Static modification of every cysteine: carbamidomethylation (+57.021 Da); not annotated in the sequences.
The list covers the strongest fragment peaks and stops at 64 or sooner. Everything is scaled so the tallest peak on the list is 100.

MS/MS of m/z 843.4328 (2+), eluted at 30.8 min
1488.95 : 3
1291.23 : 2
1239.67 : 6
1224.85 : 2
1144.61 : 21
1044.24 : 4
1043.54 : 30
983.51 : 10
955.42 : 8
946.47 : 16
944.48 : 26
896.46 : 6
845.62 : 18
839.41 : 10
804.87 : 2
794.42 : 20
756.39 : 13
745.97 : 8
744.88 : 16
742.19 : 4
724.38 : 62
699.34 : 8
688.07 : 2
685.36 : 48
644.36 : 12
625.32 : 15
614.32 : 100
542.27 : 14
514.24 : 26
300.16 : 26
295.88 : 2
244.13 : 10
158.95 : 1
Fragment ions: 300.16: b3; 614.32: y5; 625.32: b6-H2O; 685.36: y6; 724.38: b7-H2O; 756.39: y7; 944.48: y9; 983.51: b10-H2O; 1043.54: y10; 1144.61: y11; 1239.67: y12-H2O
Peptide candidates:
1. GEIELTVTSAAPLDNR [90%]
Modified residues: none
Elemental formula: C71H120N20O27
Calculated mass: 1684.8632 Da
Mass error: -7.2 ppm
Explained intensity: 65%
From protein: ATP synthase subunit 5, mitochondrial (PDIGIT_LOCUS12720, A0A9W4XPI7)
Protein positions: 154-169
Protein's organism: Periconia digitata
Order not shown by the fragments: G1-I3, E4-L5, T8-S9, P12-R16

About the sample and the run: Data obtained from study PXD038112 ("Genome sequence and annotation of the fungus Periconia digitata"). The sample was sourced from Periconia digitata. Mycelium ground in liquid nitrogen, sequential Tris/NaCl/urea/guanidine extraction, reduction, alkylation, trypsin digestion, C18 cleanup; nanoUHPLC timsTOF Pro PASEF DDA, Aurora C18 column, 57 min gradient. Sample conditions: strain: Y3 (CNCM I-4278); material: mycelium. Protein digestion was performed with trypsin. The peptides were measured on timsTOF Pro.